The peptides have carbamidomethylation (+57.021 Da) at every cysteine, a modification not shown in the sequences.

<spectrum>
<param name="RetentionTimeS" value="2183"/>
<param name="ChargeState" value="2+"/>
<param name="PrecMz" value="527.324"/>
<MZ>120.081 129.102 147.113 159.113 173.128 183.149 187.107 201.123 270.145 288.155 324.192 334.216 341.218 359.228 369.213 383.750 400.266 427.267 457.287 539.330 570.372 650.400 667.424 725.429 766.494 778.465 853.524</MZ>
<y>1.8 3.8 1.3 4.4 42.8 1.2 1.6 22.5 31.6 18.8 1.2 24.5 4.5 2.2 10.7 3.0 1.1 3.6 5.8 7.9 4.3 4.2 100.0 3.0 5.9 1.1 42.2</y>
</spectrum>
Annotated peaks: 147.11: y(1) | 400.27: y(3) | 457.29: y(4) | 570.37: y(5) | 667.42: y(6) | 334.22: y(6)(2+) | 766.49: y(7) | 383.75: y(7)(2+) | 853.52: y(8) | 427.27: y(8)(2+) | 201.12: b(2) | 288.16: b(3) | 129.10: y(1)-H2O | 650.40: y(6)-NH3 | 270.15: b(3)-H2O | 369.21: b(4)-H2O | 173.13: a(2) | 159.11: internal-SV-CO | 187.11: internal-SV
Assignment: SISVPLGPRK
Posterior probability: 99%
Lower-ranked matches: none
Modifications: none
Theoretical neutral mass: 1052.6342 Da
Intensity explained: 94%
Bond coverage: 7 of 9
Neutral mass: 1052.633 Da
Order taken from the database: S1-I2, P8-R9

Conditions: The experiment used HCD for fragmentation. No biological sample was used; the peptides were synthesised.